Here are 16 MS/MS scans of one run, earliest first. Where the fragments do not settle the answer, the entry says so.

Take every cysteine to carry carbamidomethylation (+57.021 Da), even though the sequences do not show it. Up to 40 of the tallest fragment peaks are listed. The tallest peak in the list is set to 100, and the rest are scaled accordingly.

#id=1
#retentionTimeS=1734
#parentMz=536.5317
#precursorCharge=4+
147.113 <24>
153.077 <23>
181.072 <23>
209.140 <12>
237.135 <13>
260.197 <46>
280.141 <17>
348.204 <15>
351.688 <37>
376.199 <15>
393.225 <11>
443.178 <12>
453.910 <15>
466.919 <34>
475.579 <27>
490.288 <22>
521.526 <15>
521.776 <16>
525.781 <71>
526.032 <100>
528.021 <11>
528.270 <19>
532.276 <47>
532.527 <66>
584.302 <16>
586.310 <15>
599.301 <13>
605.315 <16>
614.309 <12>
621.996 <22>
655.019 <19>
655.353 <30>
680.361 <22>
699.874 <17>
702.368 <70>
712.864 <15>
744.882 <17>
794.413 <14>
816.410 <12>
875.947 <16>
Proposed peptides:
  (carb)-HVLYVEHRHLNPDTELK 0.85
  something else 0.15
Marked peaks:
| m/z | ion |
|---|---|
| 702.368 | y6 |
| 532.527 | p-NH3^4+ M+1 |
| 532.276 | p-NH3^4+ |
| 260.197 | y2 |
| 351.688 | y6^2+ |
| 655.353 | b5 |
| 147.113 | y1 |
| 153.077 | a1 |
| 181.072 | b1 |
| 490.288 | y4 |
| 680.361 | y11^2+ |
| 621.996 | y15^3+ |
| 655.019 | y16^3+ |
| 280.141 | b2 |
| 744.882 | y12^2+ |
| 605.315 | y5 |
| 584.302 | y14^3+ |
| 875.947 | y14^2+ |
| 453.910 | y11^3+ |
| 712.864 | b11-NH3^2+ |
| 794.413 | y13^2+ |
| 237.135 | y4-NH3^2+ |
| 599.301 | b9-NH3^2+ |
| 816.410 | y7 |
| 443.178 | internal PDTE |
| 393.225 | b3 |

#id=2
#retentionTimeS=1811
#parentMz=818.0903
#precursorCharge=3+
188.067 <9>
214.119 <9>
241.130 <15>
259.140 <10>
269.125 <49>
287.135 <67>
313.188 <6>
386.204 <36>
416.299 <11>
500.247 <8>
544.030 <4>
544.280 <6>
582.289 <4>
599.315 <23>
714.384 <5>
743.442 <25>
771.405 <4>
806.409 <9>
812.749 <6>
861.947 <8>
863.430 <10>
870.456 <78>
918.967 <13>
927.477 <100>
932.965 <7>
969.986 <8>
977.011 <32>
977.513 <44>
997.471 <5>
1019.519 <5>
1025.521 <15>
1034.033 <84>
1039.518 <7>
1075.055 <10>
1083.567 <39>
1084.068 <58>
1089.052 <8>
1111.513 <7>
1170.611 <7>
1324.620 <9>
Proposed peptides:
  (carb)-GSVVNVNPTNTRPQSDTPEIRK 0.85
  something else 0.15
Marked peaks:
| m/z | ion |
|---|---|
| 927.477 | y16^2+ |
| 1034.033 | y18^2+ |
| 870.456 | y15^2+ |
| 287.135 | b3 |
| 1084.068 | y19^2+ M+1 |
| 269.125 | b3-H2O |
| 977.513 | y17^2+ M+1 |
| 1083.567 | y19^2+ |
| 386.204 | b4 |
| 977.011 | y17^2+ |
| 743.442 | y6 |
| 599.315 | b6 |
| 918.967 | y16-NH3^2+ |
| 416.299 | y3 |
| 1075.055 | y19-NH3^2+ |
| 259.140 | a3 |
| 188.067 | b2 |
| 214.119 | internal VN |
| 500.247 | b5 |
| 861.947 | y15-NH3^2+ |
| 1170.611 | y10 |
| 313.188 | y5-NH3^2+ |
| 714.384 | y12^2+ |
| 582.289 | b6-NH3 |
| 771.405 | y13^2+ |

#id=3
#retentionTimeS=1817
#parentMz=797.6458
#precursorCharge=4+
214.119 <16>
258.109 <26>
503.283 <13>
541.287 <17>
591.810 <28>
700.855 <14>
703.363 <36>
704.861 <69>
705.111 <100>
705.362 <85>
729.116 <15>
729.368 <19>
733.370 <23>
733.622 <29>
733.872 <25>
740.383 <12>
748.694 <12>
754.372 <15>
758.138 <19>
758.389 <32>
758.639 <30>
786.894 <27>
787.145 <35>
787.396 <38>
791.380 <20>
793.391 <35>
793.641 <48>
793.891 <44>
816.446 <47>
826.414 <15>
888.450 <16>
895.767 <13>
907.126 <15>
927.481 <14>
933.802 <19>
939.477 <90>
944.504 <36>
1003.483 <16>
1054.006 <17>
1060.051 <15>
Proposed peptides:
  (carb)-DVNPGGKEETPGQRPAVTETHQLAELNEK 0.35
  something else 0.65
Marked peaks:
| m/z | ion |
|---|---|
| 705.111 | y26^4+ M+1 |
| 939.477 | y26^3+ |
| 705.362 | y26^4+ M+2 |
| 704.861 | y26^4+ |
| 793.641 | p-NH3^4+ M+1 |
| 816.446 | y7 |
| 793.891 | p-NH3^4+ M+2 |
| 703.363 | y6 |
| 944.504 | y8 |
| 793.391 | p-NH3^4+ |
| 758.389 | y28^4+ M+1 |
| 758.639 | y28^4+ M+2 |
| 733.622 | y27^4+ M+1 |
| 591.810 | y10^2+ |
| 258.109 | b2 |
| 733.872 | y27^4+ M+2 |
| 733.370 | y27^4+ |
| 791.380 | b22^3+ |
| 758.138 | y28^4+ |
| 541.287 | y9^2+ |
| 1054.006 | b20^2+ |
| 214.119 | internal VN |
| 1003.483 | b19^2+ |
| 907.126 | y25^3+ |
| 826.414 | y22^3+ |
| 927.481 | y8-NH3 |
| 895.767 | b25^3+ |
| 503.283 | y4 |
| 748.694 | b21^3+ |
| 740.383 | y20^3+ |

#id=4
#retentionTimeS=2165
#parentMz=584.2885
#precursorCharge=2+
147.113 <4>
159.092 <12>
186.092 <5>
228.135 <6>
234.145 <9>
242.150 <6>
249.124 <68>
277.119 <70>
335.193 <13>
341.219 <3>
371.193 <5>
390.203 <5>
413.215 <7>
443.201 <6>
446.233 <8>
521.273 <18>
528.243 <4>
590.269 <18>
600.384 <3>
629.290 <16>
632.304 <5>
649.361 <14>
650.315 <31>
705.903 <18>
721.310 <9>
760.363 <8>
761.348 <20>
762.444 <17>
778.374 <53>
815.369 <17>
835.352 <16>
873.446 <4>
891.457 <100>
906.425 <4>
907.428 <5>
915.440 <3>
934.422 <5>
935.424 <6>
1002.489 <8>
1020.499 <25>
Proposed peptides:
  FEIQEWTSK 0.99
Marked peaks:
| m/z | ion |
|---|---|
| 891.457 | y7 |
| 277.119 | b2 |
| 249.124 | a2 |
| 778.374 | y6 |
| 650.315 | y5 |
| 1020.499 | y8 |
| 761.348 | y6-NH3 |
| 521.273 | y4 |
| 815.369 | b6-H2O |
| 629.290 | b5-H2O |
| 335.193 | y3 |
| 159.092 | imm. W |
| 234.145 | y2 |
| 446.233 | y7^2+ |
| 760.363 | y6-H2O |
| 1002.489 | y8-H2O |
| 242.150 | internal IQ |
| 371.193 | internal EIQ |
| 390.203 | b3 |
| 632.304 | y5-H2O |
| 147.113 | y1 |
| 873.446 | y7-H2O |

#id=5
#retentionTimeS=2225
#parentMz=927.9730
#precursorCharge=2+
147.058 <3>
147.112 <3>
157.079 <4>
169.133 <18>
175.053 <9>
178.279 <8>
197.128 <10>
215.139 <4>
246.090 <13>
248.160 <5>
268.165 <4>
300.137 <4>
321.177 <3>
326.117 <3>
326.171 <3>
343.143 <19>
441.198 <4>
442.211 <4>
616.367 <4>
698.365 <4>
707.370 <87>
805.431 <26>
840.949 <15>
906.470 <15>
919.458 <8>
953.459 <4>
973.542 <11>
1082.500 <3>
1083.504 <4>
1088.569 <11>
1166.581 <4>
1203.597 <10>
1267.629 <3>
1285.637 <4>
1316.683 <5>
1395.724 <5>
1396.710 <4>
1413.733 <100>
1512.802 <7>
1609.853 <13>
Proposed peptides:
  (carb)-MAPVPLDDSNRPASLTK 0.90
Marked peaks:
| m/z | ion |
|---|---|
| 1413.733 | y13 |
| 707.370 | y13^2+ |
| 805.431 | y15^2+ |
| 343.143 | b3 |
| 169.133 | internal PV-CO |
| 840.949 | y16^2+ |
| 246.090 | b2 |
| 1609.853 | y15 |
| 1088.569 | y10 |
| 973.542 | y9 |
| 197.128 | internal PV |
| 1203.597 | y11 |
| 175.053 | b1 |
| 919.458 | p-NH3^2+ |
| 1512.802 | y14 |
| 1395.724 | y13-H2O |
| 1316.683 | y12 |
| 248.160 | y2 |
| 442.211 | b4 |
| 1396.710 | y13-NH3 |
| 616.367 | y6 |
| 268.165 | internal APV |
| 215.139 | internal LT |
| 441.198 | internal PLDD |
| 698.365 | y13-H2O^2+ |
| 147.112 | y1 |
| 147.058 | a1 |
| 326.171 | internal PLD |

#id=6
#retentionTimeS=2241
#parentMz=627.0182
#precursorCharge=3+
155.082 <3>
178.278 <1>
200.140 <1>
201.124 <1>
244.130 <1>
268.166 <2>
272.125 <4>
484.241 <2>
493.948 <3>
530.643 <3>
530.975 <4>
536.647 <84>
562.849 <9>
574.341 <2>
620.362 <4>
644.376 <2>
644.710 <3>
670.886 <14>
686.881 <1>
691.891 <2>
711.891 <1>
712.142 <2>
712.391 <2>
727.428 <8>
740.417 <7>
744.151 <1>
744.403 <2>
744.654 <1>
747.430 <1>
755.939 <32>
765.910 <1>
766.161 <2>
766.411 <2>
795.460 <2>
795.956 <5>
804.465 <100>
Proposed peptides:
  (carb)-DIPGLTDTTVPRRLGPK 0.30
  something else 0.70
Marked peaks:
| m/z | ion |
|---|---|
| 804.465 | y15^2+ |
| 536.647 | y15^3+ |
| 755.939 | y14^2+ |
| 670.886 | y12^2+ |
| 562.849 | y10^2+ |
| 727.428 | y13^2+ |
| 795.956 | y15-NH3^2+ |
| 272.125 | b2 |
| 620.362 | y11^2+ |
| 155.082 | internal PG |
| 795.460 | y15-H2O^2+ |
| 268.166 | internal IPG |
| 574.341 | y16^3+ |
| 484.241 | internal PGLTD |
| 747.430 | y14-NH3^2+ |
| 201.124 | internal TV |
| 244.130 | a2 |

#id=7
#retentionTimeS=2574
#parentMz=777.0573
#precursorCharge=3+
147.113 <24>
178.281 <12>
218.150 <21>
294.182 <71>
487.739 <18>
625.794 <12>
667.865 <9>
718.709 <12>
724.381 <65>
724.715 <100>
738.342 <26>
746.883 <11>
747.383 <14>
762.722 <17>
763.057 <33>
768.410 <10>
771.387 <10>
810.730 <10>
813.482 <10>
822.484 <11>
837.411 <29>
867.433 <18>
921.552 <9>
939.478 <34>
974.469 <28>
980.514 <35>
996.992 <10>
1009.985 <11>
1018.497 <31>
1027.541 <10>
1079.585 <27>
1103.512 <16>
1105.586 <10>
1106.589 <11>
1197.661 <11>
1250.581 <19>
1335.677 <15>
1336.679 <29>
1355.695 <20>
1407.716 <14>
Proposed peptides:
  (carb)-DPVSRTPALVFEHVNNTDFK 0.30
  something else 0.70
Marked peaks:
| m/z | ion |
|---|---|
| 724.715 | y19^3+ M+1 |
| 294.182 | y2 |
| 724.381 | y19^3+ |
| 980.514 | b9 |
| 1018.497 | b18^2+ |
| 837.411 | y7 |
| 974.469 | y8 |
| 1079.585 | b10 |
| 738.342 | y6 |
| 147.113 | y1 |
| 1355.695 | b12 |
| 1250.581 | y10 |
| 487.739 | y8^2+ |
| 867.433 | b8 |
| 1103.512 | y9 |
| 747.383 | b13^2+ M+1 |
| 625.794 | y10^2+ |
| 746.883 | b13^2+ |
| 1009.985 | b18-NH3^2+ |
| 771.387 | p-NH3^3+ |

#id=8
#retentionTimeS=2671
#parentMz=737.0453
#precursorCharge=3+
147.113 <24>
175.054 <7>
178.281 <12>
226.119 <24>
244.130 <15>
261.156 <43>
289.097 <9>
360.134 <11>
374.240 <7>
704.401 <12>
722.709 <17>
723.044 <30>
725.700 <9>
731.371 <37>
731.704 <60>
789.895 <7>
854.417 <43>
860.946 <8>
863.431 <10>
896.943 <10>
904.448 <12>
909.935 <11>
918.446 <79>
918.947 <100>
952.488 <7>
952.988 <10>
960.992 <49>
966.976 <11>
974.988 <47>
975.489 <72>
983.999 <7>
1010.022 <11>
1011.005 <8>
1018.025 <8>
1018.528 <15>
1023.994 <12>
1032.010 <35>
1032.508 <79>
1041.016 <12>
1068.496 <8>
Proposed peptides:
  (carb)-MNALFEGRRIEFAEQINK 0.35
  something else 0.65
Marked peaks:
| m/z | ion |
|---|---|
| 918.947 | b15^2+ M+1 |
| 918.446 | b15^2+ |
| 1032.508 | b17^2+ M+1 |
| 975.489 | b16^2+ M+1 |
| 731.704 | p-NH3^3+ M+1 |
| 974.988 | b16^2+ |
| 854.417 | b14^2+ |
| 261.156 | y2 |
| 731.371 | p-NH3^3+ |
| 1032.010 | b17^2+ |
| 147.113 | y1 |
| 244.130 | y2-NH3 |
| 909.935 | b15-NH3^2+ |
| 360.134 | b3 |
| 289.097 | b2 |
| 789.895 | b13^2+ |
| 374.240 | y3 |
| 175.054 | b1 |

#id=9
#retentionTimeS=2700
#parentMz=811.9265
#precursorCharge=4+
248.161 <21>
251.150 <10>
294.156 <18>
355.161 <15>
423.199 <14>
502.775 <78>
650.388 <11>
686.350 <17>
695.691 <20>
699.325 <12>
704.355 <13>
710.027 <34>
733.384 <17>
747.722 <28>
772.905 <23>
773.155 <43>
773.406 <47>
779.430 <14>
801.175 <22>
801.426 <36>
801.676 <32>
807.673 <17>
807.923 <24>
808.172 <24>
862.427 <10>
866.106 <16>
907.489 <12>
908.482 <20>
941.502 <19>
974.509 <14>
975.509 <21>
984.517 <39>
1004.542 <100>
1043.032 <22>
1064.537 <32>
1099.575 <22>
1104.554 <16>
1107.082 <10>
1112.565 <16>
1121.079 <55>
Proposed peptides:
  (carb)-LHEVGHERDSLQRQLNTALPQEFAALTK 0.35
  something else 0.65
Marked peaks:
| m/z | ion |
|---|---|
| 1004.542 | y9 |
| 502.775 | y9^2+ |
| 1121.079 | b19^2+ |
| 773.406 | y27^4+ M+2 |
| 773.155 | y27^4+ M+1 |
| 984.517 | y26^3+ |
| 710.027 | b18^3+ |
| 1064.537 | b18^2+ |
| 747.722 | b19^3+ |
| 807.923 | p-NH3^4+ M+1 |
| 808.172 | p-NH3^4+ M+2 |
| 772.905 | y27^4+ |
| 248.161 | y2 |
| 908.482 | y24^3+ |
| 941.502 | y25^3+ |
| 294.156 | b2 |
| 807.673 | p-NH3^4+ |
| 686.350 | b17^3+ |
| 1112.565 | b19-NH3^2+ |
| 355.161 | internal PQE |
| 779.430 | y7 |
| 423.199 | b3 |
| 907.489 | y8 |
| 650.388 | y6 |

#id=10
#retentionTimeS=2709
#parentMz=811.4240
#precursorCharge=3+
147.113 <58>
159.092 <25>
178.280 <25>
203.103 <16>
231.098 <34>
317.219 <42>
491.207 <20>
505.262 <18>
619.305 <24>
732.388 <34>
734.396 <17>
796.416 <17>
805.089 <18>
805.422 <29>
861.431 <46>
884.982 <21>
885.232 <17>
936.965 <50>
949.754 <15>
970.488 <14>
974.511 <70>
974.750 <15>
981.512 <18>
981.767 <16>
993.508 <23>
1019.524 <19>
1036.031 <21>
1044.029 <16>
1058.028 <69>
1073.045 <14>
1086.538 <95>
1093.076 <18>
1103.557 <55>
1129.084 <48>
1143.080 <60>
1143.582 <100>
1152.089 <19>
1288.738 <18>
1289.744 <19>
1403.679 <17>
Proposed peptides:
  TEISEMNRNISRLQAEIEGLK selected as M+1 0.75
  something else 0.25
Marked peaks:
| m/z | ion |
|---|---|
| 1143.582 | b20^2+ M+1 |
| 1086.538 | b19^2+ |
| 1058.028 | b18^2+ |
| 1143.080 | b20^2+ |
| 147.113 | y1 |
| 936.965 | b16^2+ |
| 317.219 | y3 |
| 231.098 | b2 |
| 805.422 | p-NH3^3+ |
| 993.508 | b17^2+ |
| 1036.031 | y18-NH3^2+ |
| 805.089 | p-H2O^3+ |
| 734.396 | y19^3+ |
| 203.103 | a2 |

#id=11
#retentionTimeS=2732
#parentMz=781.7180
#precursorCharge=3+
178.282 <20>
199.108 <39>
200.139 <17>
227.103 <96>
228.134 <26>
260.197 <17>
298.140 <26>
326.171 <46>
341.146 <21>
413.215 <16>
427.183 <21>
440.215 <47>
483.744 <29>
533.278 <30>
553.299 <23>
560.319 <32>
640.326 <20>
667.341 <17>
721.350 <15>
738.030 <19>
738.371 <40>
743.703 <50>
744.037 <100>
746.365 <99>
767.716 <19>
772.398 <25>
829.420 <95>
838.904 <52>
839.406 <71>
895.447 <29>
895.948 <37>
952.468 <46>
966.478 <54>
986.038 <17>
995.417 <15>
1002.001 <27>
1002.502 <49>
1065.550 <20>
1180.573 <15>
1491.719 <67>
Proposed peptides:
  (carb)-APEVNLNAPDVDVHGPDWNLK 0.85
  something else 0.15
Marked peaks:
| m/z | ion |
|---|---|
| 744.037 | y20^3+ M+1 |
| 746.365 | y13^2+ |
| 227.103 | internal PE |
| 829.420 | y7 |
| 839.406 | y15^2+ M+1 |
| 1491.719 | y13 |
| 966.478 | y8 |
| 838.904 | y15^2+ |
| 743.703 | y20^3+ |
| 1002.502 | y18^2+ M+1 |
| 440.215 | b4 |
| 326.171 | internal PEV |
| 952.468 | y17^2+ |
| 199.108 | internal PE-CO |
| 895.948 | y16^2+ M+1 |
| 560.319 | y4 |
| 533.278 | y9^2+ |
| 483.744 | y8^2+ |
| 895.447 | y16^2+ |
| 1002.001 | y18^2+ |
| 228.134 | internal NL |
| 772.398 | y6 |
| 553.299 | internal PEVNL |
| 427.183 | internal PDVD |
| 341.146 | b3 |
| 640.326 | y11^2+ |
| 1065.550 | y9 |
| 260.197 | y2 |
| 200.139 | internal NL-CO |
| 667.341 | b6 |
| 413.215 | internal NLNA |
| 1180.573 | y10 |

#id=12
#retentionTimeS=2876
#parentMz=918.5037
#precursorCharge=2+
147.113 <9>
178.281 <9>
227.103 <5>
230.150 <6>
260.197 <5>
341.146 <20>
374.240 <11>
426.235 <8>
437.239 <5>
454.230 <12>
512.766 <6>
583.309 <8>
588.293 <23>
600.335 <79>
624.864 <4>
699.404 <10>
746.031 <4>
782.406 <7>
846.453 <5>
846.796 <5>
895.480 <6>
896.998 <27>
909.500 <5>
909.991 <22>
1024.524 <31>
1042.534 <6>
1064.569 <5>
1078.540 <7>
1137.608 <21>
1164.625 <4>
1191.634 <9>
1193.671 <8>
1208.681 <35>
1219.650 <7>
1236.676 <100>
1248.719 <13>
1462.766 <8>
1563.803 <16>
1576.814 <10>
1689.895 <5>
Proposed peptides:
  (carb)-LSRGMPPLEIVPENIK 0.30
  something else 0.70
Marked peaks:
| m/z | ion |
|---|---|
| 1236.676 | b11 |
| 600.335 | y5 |
| 1208.681 | a11 |
| 1024.524 | b9 |
| 588.293 | b5 |
| 909.991 | p-NH3^2+ |
| 1137.608 | b10 |
| 341.146 | internal PEN |
| 1248.719 | y11 |
| 454.230 | internal PENI |
| 374.240 | y3 |
| 1576.814 | b14 |
| 699.404 | y6 |
| 147.113 | y1 |
| 1462.766 | b13 |
| 583.309 | y5-NH3 |
| 1219.650 | b11-NH3 |
| 895.480 | b8 |
| 512.766 | b9^2+ |
| 1689.895 | b15 |
| 437.239 | internal PPLE |
| 260.197 | y2 |
| 227.103 | internal PE |
| 909.500 | p-H2O^2+ |
| 624.864 | y11^2+ |

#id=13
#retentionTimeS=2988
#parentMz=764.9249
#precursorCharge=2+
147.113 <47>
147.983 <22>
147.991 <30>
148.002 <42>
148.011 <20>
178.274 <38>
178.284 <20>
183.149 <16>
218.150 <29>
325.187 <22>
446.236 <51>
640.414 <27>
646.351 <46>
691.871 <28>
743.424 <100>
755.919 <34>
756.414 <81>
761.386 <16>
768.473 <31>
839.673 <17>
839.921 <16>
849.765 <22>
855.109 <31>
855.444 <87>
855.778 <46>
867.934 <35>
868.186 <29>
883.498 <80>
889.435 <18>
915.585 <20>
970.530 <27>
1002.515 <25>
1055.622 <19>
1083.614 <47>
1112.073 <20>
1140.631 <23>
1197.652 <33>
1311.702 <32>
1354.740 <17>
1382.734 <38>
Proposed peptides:
  (carb)-LTRLLQDSLGGNAK 0.50
  something else 0.50
Marked peaks:
| m/z | ion |
|---|---|
| 756.414 | p-NH3^2+ |
| 883.498 | b7 |
| 446.236 | y5 |
| 147.113 | y1 |
| 1083.614 | b9 |
| 646.351 | y7 |
| 1382.734 | b13 |
| 755.919 | p-H2O^2+ |
| 1197.652 | b11 |
| 1311.702 | b12 |
| 768.473 | b6 |
| 218.150 | y2 |
| 691.871 | b13^2+ |
| 970.530 | b8 |
| 640.414 | b5 |
| 1002.515 | y10 |
| 1140.631 | b10 |
| 1055.622 | a9 |
| 889.435 | y9 |
| 1354.740 | y13-H2O |

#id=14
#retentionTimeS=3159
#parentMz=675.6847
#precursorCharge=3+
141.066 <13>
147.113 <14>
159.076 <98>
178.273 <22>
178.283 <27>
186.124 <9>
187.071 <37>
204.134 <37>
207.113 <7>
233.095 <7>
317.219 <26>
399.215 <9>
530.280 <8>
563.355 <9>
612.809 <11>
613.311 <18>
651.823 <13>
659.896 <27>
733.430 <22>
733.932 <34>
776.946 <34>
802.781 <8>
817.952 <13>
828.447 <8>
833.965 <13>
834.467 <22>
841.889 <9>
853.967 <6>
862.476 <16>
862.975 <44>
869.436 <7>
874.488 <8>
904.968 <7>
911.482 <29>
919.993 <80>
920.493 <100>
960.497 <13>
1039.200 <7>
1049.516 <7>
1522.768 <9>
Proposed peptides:
  DAN(deam)GNSFATRLSNIFVIGK 0.85
  DANGN(deam)SFATRLSNIFVIGK 0.10
The doubt is over which residue is modified.
Marked peaks, taking the likeliest candidate:
| m/z | ion |
|---|---|
| 920.493 | y17^2+ M+1 |
| 159.076 | a2 |
| 919.993 | y17^2+ |
| 204.134 | y2 |
| 187.071 | b2 |
| 776.946 | y14^2+ |
| 733.932 | y13^2+ M+1 |
| 911.482 | y17-NH3^2+ |
| 659.896 | y12^2+ |
| 317.219 | y3 |
| 733.430 | y13^2+ |
| 834.467 | y15^2+ M+1 |
| 862.476 | y16^2+ |
| 147.113 | y1 |
| 833.965 | y15^2+ |
| 563.355 | y5 |
| 186.124 | y2-H2O |
| 853.967 | y16-NH3^2+ |

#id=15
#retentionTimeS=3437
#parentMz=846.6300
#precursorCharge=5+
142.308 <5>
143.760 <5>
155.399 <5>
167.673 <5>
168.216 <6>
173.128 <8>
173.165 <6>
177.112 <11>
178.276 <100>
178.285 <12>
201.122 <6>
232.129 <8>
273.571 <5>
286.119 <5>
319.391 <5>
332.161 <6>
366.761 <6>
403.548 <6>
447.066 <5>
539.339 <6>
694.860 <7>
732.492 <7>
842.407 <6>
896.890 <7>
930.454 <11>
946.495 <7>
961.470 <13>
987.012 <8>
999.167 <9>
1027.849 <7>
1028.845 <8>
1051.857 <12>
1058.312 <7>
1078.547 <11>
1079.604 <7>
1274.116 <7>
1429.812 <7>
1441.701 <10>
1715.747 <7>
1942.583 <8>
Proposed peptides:
  YSVWIGGSILASLSTFQQMWISKQEYDESGPSIVHRK selected as M+1 0.55
  something else 0.45
Marked peaks:
| m/z | ion |
|---|---|
| 930.454 | y16^2+ |
| 987.012 | y17^2+ |
| 1027.849 | y26^3+ |
| 539.339 | y4 |
| 332.161 | b3-H2O |

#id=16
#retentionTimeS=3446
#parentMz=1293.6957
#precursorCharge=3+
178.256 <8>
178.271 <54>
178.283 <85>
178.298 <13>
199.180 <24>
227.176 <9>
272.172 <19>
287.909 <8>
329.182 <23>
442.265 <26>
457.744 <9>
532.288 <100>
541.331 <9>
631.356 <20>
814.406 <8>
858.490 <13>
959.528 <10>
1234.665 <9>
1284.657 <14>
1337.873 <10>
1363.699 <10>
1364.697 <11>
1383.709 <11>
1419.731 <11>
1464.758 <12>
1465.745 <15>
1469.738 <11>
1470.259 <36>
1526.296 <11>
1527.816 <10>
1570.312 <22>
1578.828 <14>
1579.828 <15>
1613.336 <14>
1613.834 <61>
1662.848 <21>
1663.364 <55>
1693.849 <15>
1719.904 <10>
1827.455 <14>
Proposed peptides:
  LISQIVSSITASLRFDGALNVDLTEFQ(deam)TNLVPYPR 0.30
  LISQIVSSITASLRFDGALN(deam)VDLTEFQTNLVPYPR 0.15
  something else 0.55
The doubt is over which residue is modified.
Marked peaks, taking the likeliest candidate:
| m/z | ion |
|---|---|
| 532.288 | y4 |
| 442.265 | b4 |
| 199.180 | a2 |
| 329.182 | internal ISQ |
| 1662.848 | y30^2+ |
| 631.356 | y5 |
| 272.172 | y2 |
| 1465.745 | y12 |
| 1693.849 | y14 |
| 1579.828 | y13 M+1 |
| 1613.336 | y29^2+ |
| 1578.828 | y13 |
| 858.490 | y7 |
| 1526.296 | y27^2+ |
| 1383.709 | y24^2+ |
| 1364.697 | y11 |
| 1469.738 | y26^2+ |
| 959.528 | y8 |
| 227.176 | b2 |

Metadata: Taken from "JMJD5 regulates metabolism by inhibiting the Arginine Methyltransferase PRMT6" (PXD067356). Species listed for the study: Homo sapiens and Mus musculus. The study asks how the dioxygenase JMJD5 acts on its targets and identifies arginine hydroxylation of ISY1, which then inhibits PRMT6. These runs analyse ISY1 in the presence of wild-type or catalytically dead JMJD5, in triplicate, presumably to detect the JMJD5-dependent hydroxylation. Recorded for this sample: genotype: JMJD5 wild type. The peptides result from digestion with trypsin. Tandem mass spectra were obtained on Orbitrap Fusion Lumos by means of HCD fragmentation.